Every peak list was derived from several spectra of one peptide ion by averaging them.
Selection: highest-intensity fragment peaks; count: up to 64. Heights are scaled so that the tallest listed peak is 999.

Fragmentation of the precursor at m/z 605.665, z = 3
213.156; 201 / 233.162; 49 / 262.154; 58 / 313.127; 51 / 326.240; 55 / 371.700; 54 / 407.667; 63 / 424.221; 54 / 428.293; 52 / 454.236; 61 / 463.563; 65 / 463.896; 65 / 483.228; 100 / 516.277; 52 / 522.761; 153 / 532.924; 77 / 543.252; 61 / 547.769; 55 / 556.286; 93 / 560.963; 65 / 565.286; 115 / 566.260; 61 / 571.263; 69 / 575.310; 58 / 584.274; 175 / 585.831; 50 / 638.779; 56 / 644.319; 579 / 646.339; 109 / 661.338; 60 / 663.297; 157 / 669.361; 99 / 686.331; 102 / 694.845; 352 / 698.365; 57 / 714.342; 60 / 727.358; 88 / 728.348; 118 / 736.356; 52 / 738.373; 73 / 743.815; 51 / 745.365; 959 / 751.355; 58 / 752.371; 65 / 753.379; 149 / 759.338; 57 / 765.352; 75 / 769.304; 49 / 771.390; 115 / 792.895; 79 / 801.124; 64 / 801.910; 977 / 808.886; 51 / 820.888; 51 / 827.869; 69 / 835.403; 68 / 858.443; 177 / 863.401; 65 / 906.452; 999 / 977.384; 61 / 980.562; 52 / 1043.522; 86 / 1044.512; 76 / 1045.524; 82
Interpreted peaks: y(5) = 575.310; y(6) +Y = 738.373; y(8) +PA = 906.452; y(9) +H = 1043.522; y(11)^2 +PF = 644.319; y(12)^2 +T = 694.845; y(13)^2 +T = 745.365; y(14)^2 +I = 801.910; y(15)^2 +L = 858.443; b(2) +VL = 213.156; b(3) +I = 326.240; y(12)-17^2 = 686.331; y(13)-18^2 = 736.356; y(14)-18^2 = 792.895; internal-TPFH = 483.228; y(9)+i = 1044.512; y(9)+2i = 1045.524
Possible sequences:
- VLITTPFHPAYVTAER: 0.99
Calculated monoisotopic mass: 1813.9727 Da; Share of listed intensity explained: 59%; Stretches of unproven order: P6-F7, P9-A10, V12-R16

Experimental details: Species sampled: Zea mays. Peptides were fragmented with CID.